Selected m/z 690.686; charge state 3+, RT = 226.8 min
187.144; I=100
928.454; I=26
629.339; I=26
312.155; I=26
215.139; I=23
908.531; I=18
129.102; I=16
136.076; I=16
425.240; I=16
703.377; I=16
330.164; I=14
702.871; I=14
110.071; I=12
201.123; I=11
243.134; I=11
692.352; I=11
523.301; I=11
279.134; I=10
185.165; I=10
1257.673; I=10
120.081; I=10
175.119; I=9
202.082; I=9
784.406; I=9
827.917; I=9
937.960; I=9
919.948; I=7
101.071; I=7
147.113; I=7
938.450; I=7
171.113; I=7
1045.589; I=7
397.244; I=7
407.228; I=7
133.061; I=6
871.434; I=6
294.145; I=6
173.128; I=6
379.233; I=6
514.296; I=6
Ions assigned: 175.119: y1 +R; 908.531: y8; 1045.589: y9 +H; 523.301: y9^2+; 1257.673: y11 +PD; 629.339: y11^2+; 702.871: y12^2+ +F; 784.406: y13^2+ +Y; 827.917: y14^2+ +S; 871.434: y15^2+ +S; 928.454: y16^2+ +N; 215.139: b2 +TI; 514.296: y9-18^2+; 919.948: y16-17^2+; 312.155: b3-17; 187.144: a2; 173.128: int SI-28; 201.123: int SI; 202.082: int NS; 110.071: imm. H; 120.081: imm. F; 136.076: imm. Y; 703.377: y12^2+ isotope
Peptide candidates:
1) TINSSYFPDHPLHSISVR, 99%
Formula: C93H140N26O28; Calculated mass: 2069.0330 Da; Bonds covered: 9 of 17; Species: Homo sapiens; Order not shown by the fragments: T1-I2, P8-D9, P11-V17

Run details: The sample under study is from Homo sapiens. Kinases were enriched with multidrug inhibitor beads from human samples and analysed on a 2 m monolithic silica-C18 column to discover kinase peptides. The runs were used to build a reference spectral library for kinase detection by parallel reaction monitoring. The fragmentation method was HCD.